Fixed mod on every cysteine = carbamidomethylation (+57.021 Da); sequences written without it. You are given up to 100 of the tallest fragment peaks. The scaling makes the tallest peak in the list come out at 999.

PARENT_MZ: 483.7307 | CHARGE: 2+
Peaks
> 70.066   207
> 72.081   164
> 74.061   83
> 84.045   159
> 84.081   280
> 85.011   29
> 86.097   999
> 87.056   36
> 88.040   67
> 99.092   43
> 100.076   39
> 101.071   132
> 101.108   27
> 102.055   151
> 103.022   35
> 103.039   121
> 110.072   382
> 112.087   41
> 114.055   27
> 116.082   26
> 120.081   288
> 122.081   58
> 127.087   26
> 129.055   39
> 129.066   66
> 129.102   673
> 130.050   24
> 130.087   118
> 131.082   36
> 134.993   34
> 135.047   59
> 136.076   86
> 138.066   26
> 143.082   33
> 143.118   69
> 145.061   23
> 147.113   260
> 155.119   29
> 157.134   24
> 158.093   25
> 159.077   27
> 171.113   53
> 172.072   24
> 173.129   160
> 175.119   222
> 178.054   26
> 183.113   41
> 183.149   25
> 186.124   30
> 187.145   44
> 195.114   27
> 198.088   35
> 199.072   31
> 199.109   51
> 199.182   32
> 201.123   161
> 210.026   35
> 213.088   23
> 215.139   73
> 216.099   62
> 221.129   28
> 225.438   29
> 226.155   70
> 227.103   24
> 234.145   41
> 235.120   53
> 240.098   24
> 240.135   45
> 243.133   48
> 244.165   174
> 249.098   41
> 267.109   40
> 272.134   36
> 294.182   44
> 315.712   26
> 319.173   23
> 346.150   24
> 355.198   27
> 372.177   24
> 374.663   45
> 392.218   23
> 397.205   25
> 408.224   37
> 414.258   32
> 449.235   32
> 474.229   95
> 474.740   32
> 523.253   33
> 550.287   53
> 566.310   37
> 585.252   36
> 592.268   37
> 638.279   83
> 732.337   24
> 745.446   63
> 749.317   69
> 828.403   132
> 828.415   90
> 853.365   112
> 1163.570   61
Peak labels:
147.113 y1
294.182 y2
408.224 y3
523.253 y4
638.279 y5
853.365 y7
201.123 b2
129.102 y1-H2O
130.087 y1-NH3
749.317 y6-NH3
374.663 y6-H2O++
183.113 b2-H2O
173.129 a2
84.045 imm Q-NH3
84.081 imm K-NH3
86.097 imm L/I
87.056 imm N
88.040 imm D
101.071 imm Q
101.108 imm K
120.081 imm F
Top candidate: LSQDDNFK
Estimated confidence: 99%
Calculated monoisotopic mass: 965.4454 Da
Cleavages seen: 7 of 7
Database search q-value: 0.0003
Source protein: Phospholipid-transporting ATPase NEO1 (NEO1, P40527)
Position in protein: 101-108
Residues whose order the peaks leave open: none

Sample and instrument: The study's record names Chlamydomonas reinhardtii and Saccharomyces cerevisiae. Sample conditions: material: cell lysate; medium: full medium with 2% glucose; extract: GFP-Trap co-immunoprecipitation, on-bead tryptic digest. The sample was digested using trypsin. Acquisition was done on Q Exactive HF. The peak lists were processed by MaxQuant, which moves fragments of known charge to their 1+ m/z.